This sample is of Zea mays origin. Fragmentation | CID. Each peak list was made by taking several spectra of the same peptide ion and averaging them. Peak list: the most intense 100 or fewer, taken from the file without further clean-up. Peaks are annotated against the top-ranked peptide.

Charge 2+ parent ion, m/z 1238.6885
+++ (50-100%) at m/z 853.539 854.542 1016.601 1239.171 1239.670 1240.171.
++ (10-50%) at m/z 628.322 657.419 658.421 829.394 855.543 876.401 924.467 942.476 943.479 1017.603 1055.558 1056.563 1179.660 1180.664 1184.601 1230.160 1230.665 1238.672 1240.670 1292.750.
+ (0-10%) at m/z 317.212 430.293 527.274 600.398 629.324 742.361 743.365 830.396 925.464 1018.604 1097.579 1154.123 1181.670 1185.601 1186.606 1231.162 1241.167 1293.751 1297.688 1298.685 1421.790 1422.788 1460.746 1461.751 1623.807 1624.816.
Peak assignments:
317.212,y(3)
430.293,y(4)
600.398,y(6)
657.419,y(7)
853.539,y(9)
1016.601,y(10)
1179.660,y(11)
1292.750,y(12)
1421.790,y(13)
527.274,b(5)
628.322,b(6)
742.361,b(7)
829.394,b(8)
942.476,b(9)
1055.558,b(10)
1184.601,b(11)
1297.688,b(12)
1460.746,b(13)
1623.807,b(14)
924.467,b(9)-H2O
1230.160,prec-NH3++
1238.672,prec++
629.324,b(6) isotope
658.421,y(7) isotope
743.365,b(7) isotope
830.396,b(8) isotope
854.542,y(9) isotope
855.543,y(9) 2nd isotope
925.464,b(9)-H2O isotope
943.479,b(9) isotope
1017.603,y(10) isotope
1018.604,y(10) 2nd isotope
1056.563,b(10) isotope
1180.664,y(11) isotope
1181.670,y(11) 2nd isotope
1185.601,b(11) isotope
1186.606,b(11) 2nd isotope
1230.665,prec-NH3++ isotope
1231.162,prec-NH3++ 2nd isotope
1239.171,prec++ isotope
1239.670,prec++ 2nd isotope
1240.171,prec++ 3rd isotope
1293.751,y(12) isotope
1298.685,b(12) isotope
1422.788,y(13) isotope
1461.751,b(13) isotope
1624.816,b(14) isotope
Top candidate: AVIQDTNSLLELYYPVGGLLGIK (very high, 99%)
Molecular formula: C115H186N26O34 | Share of listed intensity explained: 94% | Bonds covered: 14 of 22 | Order taken from the database: A1-D5, P15-V16, G18-L19, G21-K23